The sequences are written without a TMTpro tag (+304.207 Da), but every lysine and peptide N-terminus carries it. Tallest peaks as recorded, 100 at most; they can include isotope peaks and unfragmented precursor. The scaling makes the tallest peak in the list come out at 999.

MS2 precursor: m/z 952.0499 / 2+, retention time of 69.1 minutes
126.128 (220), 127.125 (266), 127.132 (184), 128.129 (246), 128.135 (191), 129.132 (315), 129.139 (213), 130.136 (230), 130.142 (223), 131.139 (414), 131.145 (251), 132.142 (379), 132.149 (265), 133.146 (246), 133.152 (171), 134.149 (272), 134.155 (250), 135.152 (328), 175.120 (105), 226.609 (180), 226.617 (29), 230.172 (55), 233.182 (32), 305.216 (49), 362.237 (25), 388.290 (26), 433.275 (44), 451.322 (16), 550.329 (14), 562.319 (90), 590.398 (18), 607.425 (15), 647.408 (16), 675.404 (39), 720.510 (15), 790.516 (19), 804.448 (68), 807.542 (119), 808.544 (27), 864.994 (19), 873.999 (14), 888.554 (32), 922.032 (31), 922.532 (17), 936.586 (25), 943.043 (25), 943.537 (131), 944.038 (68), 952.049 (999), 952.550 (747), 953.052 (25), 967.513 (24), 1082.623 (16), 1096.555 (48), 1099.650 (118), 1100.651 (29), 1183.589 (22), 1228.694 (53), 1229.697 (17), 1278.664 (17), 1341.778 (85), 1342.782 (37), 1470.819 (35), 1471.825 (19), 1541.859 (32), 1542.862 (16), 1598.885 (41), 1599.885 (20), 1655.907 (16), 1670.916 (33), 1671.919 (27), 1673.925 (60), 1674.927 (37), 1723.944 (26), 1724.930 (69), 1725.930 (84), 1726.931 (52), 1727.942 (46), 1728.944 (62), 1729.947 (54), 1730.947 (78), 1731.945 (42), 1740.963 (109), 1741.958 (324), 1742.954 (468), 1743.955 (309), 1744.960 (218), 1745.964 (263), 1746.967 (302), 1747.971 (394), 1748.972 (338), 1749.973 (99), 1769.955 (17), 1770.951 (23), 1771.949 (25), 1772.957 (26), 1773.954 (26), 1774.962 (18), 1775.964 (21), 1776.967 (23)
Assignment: GAELEYESLKR, 0.99
Modified residues: only the fixed ones
Explained intensity: 65%
Backbone bonds with an ion: 10 of 10
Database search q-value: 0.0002
Measured neutral mass: 1902.085 Da
Residues the ladder does not order: none
Peak labels:
| m/z | ion |
|---|---|
| 952.05 | precursor^2 |
| 952.55 | precursor^2+i |
| 131.14 | tag reporter |
| 132.14 | tag reporter |
| 135.15 | tag reporter |
| 129.13 | tag reporter |
| 134.15 | tag reporter |
| 127.13 | tag reporter |
| 132.15 | tag reporter |
| 131.15 | tag reporter |
| 134.16 | tag reporter |
| 128.13 | tag reporter |
| 133.15 | tag reporter |
| 130.14 | tag reporter |
| 130.14 | tag reporter |
| 126.13 | tag reporter |
| 129.14 | tag reporter |
| 128.14 | tag reporter |
| 127.13 | tag reporter |
| 133.15 | tag reporter |
| 943.54 | precursor-NH3^2 |
| 807.54 | y4 |
| 1099.65 | y6 |
| 175.12 | y1 |
| 562.32 | b3 |
| 1341.78 | y8 |
| 804.45 | b5 |
| 944.04 | precursor-NH3^2+i |
| 1228.69 | y7 |
| 305.22 | cleaved tag |
| 1096.56 | b7 |
| 433.28 | b2 |
| 675.40 | b4 |
| 1342.78 | y8+i |
| 1470.82 | y9 |
| 1541.86 | y10 |
| 1100.65 | y6+i |
| 808.54 | y4+i |
| 936.59 | y5 |
| 953.05 | precursor^2+2i |
| 943.04 | precursor-H2O^2 |
| 362.24 | b1 |
| 967.51 | b6 |
| 1183.59 | b8 |
| 790.52 | y4-NH3 |
| 864.99 | b10^2 |
| 1471.83 | y9+i |
| 590.40 | y2-NH3 |
| 1278.66 | b9-H2O |
| 1229.70 | y7+i |
| 647.41 | a4 |
| 1542.86 | y10+i |
| 1082.62 | y6-NH3 |
| 720.51 | y3 |
| 607.43 | y2 |
| 550.33 | y6^2 |

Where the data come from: Sample organism: Mus musculus. Recorded for this sample: run type: fraction series; material: neocortex; fraction: basic pH fraction 64. The protein sample was treated with trypsin for digestion. Mass spectrometer: Orbitrap Exploris 480. Fragmentation method: HCD.